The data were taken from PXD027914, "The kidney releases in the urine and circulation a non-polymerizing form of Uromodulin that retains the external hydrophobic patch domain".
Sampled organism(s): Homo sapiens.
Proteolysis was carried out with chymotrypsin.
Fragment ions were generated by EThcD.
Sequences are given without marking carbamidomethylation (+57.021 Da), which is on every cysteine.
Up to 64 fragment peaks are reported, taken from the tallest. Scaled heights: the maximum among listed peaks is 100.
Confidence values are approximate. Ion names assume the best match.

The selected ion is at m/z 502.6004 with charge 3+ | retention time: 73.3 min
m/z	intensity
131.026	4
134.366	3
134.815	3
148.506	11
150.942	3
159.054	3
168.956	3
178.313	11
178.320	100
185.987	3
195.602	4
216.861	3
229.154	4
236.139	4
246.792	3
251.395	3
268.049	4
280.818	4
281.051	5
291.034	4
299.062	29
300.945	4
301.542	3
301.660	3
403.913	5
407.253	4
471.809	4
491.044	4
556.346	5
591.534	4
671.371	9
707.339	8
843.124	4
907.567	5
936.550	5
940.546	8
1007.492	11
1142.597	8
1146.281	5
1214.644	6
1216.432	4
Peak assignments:
c6 556.35
c7 +D 671.37
c10 +VIG 940.55
c12 +DS 1142.60
Proposed sequence: AVLPTGDVIGDSAKY - 65%
Precursor neutral mass: 1504.779 Da